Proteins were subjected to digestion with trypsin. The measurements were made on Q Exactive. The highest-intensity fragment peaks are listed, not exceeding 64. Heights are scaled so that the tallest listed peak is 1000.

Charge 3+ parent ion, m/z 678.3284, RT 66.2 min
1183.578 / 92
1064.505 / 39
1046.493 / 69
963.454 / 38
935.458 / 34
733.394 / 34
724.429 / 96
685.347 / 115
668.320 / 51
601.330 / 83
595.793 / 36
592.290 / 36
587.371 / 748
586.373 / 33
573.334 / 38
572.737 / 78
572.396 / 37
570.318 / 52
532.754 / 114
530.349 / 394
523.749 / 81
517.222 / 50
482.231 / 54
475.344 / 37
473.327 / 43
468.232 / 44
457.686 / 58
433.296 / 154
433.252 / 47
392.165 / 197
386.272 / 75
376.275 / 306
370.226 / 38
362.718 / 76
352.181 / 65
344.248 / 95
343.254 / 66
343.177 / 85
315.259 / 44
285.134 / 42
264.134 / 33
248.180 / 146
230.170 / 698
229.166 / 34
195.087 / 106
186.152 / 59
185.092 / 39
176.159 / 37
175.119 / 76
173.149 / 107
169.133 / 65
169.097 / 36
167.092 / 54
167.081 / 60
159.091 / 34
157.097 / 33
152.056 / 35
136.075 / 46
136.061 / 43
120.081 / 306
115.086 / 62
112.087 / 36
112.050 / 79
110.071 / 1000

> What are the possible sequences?
1. [TMT6plex]-RS[Phospho]DDMFTFHGPGK[TMT6plex] 99%

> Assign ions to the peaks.
110.071	H immonium
112.087	R-NH3 immonium
120.081	F immonium
167.092	HG-CO internal
195.087	HG internal
230.170	tag ion
285.134	FH internal
343.177	b4-H3PO4++
362.718	y5++
376.275	y1
386.272	b1
392.165	b4++
433.296	y2
457.686	b5++
482.231	b6-H3PO4++
530.349	y3
532.754	b7-H3PO4++
570.318	b3-H3PO4
572.737	b7-H2O++
587.371	y4
685.347	b4-H3PO4
724.429	y5
963.454	b6-H3PO4
1064.505	b7-H3PO4

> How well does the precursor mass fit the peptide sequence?
Calculation gives m/z 678.3287, hence an error of -0.5 ppm.

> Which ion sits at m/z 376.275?
The peak at m/z 376.275 belongs to y1, i.e. the last residue (K), charge 1+.

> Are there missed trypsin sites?
The peptide has 1, after R1.